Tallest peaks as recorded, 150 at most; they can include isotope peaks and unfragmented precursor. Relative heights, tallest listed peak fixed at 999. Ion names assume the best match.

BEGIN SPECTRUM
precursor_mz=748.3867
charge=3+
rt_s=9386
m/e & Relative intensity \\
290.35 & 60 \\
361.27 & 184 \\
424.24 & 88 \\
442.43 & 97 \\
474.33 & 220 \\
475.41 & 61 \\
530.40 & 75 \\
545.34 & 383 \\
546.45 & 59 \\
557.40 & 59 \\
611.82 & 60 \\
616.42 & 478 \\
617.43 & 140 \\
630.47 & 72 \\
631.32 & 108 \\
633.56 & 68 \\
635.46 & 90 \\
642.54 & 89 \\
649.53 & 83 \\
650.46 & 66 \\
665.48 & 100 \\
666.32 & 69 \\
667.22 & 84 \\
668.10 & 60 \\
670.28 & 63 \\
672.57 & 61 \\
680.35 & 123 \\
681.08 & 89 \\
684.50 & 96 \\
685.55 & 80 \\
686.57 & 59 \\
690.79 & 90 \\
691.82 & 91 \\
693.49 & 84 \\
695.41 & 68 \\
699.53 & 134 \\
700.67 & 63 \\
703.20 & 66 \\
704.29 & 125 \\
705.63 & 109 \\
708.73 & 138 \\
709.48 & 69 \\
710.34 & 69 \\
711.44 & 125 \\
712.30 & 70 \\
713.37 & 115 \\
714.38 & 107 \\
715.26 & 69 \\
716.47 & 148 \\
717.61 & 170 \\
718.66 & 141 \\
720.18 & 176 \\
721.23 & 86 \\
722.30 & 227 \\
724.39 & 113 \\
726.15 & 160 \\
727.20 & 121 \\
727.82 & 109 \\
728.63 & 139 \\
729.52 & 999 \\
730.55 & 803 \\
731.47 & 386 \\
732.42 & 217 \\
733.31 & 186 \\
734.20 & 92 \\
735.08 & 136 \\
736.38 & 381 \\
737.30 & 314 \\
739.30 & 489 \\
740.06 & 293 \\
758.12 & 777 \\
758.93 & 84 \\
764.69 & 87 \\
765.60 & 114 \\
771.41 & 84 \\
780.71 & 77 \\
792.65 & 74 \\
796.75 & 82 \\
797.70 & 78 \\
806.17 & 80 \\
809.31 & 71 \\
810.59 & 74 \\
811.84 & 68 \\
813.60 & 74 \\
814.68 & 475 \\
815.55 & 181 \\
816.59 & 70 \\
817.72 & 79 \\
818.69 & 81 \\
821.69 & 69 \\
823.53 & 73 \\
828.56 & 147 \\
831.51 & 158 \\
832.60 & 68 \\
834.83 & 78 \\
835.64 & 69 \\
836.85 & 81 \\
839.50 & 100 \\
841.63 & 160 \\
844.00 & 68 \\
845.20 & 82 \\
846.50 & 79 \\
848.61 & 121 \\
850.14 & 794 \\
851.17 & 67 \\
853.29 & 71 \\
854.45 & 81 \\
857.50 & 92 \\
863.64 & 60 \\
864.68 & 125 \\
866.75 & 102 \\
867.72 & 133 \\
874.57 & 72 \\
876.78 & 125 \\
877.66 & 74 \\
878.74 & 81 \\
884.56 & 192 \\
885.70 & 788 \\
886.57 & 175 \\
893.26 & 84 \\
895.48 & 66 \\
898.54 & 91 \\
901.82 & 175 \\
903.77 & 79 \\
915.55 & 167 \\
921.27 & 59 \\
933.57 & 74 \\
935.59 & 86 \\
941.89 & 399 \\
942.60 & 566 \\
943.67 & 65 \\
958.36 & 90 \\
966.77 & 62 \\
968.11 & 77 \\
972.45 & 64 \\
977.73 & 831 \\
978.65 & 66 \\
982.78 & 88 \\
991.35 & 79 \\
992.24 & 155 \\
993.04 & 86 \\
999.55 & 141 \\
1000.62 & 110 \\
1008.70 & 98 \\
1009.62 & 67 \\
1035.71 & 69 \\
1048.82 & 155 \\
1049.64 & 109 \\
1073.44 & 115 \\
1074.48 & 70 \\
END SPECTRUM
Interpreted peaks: 729.52 = y7, 977.73 = b20++, 850.14 = b17++, 885.70 = b18++, 758.12 = b15++, 942.60 = y9, 616.42 = y6, 814.68 = b16++, 941.89 = b19++, 545.34 = y5, 474.33 = y4, 884.56 = b9, 361.27 = y3, 901.82 = y17++, 828.56 = y8, 999.55 = y10, 617.43 = y6 13C, 711.44 = y7-H2O, 1000.62 = y10 13C, 684.50 = b7, 958.36 = y18++, 424.24 = b5-H2O, 771.41 = b8, 810.59 = y8-H2O, 712.30 = y7-H2O 13C, 943.67 = y9 13C, 475.41 = y4 13C, 546.45 = y5 13C
Top candidate: EGAAINQSLSC(+57.02)LGNVIAALADR (0.99)
Formula: C93H159N29O33S; Theoretical neutral mass: 2242.1376 Da; Error: +0.3 ppm; Intensity explained: 38%; Bond coverage: 14 of 21; Neutral mass: 2242.138 Da

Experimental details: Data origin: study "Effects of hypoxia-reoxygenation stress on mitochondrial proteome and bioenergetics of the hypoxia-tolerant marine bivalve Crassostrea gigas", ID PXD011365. Species of origin: Magallana gigas. Experimental condition: material: gill mitochondria; extract: phosphoprotein-enriched mitochondrial proteins. The protease here was trypsin. Fragmentation used: CID. Fragment masses are of low resolution, good to about 0.5 m/z.